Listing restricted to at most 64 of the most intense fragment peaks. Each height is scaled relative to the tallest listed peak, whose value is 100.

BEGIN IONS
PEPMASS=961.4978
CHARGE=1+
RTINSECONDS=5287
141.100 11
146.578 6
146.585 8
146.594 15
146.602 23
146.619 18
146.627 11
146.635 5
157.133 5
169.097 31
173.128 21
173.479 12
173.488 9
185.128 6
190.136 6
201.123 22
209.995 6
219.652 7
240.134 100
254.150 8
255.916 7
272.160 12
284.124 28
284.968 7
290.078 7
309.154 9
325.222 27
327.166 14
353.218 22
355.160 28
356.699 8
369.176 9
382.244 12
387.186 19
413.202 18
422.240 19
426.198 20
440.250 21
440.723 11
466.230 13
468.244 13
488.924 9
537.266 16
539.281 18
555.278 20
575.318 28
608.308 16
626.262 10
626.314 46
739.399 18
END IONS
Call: SLADPAALGF - almost certain, 99%
Modified residues: none; Precursor mass error: -1.2 ppm; Intensity explained: 49%; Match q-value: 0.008; Observed mass: 960.491 Da; Residues whose order the peaks leave open: S1-L2, P5-A6, G9-F10
Explained peaks:
a2 173.128
b2 201.123
PAA internal 240.134
b3 272.160
ADP internal 284.124
PAAL internal 353.218
ADPA internal 355.160
b4 387.186
b5-18 466.230
b6-18 537.266
b6 555.278
y6 575.318
b7-18 608.308
b7 626.314
b8 739.399

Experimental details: This one is from Homo sapiens. Sample conditions: run type: fraction series; strain: SK-N-MC expressing HLA-A*02:01; material: cells; health: Ewing sarcoma; treatment: untreated; extract: HLA class I peptides (bb7.2 immunoprecipitation); fraction: 6. No protease step here; the peptides were measured undigested. Acquisition instrument: Orbitrap Fusion.